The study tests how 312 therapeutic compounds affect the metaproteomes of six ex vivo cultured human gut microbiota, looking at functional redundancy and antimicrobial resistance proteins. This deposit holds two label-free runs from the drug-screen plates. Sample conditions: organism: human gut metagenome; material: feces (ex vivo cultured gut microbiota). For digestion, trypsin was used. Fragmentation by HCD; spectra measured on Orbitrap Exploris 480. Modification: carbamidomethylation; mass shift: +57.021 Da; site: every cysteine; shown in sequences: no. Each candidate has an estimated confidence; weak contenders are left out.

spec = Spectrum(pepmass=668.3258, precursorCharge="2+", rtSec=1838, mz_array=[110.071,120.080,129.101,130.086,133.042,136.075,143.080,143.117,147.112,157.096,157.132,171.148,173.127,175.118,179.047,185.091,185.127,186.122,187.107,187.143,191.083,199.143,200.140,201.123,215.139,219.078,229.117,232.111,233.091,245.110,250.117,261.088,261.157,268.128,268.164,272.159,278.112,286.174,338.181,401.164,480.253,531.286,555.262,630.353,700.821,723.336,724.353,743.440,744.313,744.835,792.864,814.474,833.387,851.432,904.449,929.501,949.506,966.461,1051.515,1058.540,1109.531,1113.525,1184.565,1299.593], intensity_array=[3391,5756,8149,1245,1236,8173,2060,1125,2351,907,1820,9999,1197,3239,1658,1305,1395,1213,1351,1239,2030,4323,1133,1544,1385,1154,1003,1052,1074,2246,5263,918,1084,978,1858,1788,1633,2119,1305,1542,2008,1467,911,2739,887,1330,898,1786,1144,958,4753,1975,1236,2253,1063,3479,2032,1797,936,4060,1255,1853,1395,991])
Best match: NYEDAIVLNER
Est. probability: 90%
Elemental formula: C57H90N16O21
Backbone bonds with an ion: 7 of 10
Peptide ends: one end was not made by the enzyme
Order not shown by the fragments: N1-Y2, L8-E10
Annotation:
136.08: immonium Y
175.12: y1
250.12: a2
261.09: b2-NH3
278.11: b2
531.29: y4
630.35: y5
743.44: y6
814.47: y7
929.50: y8
1058.54: y9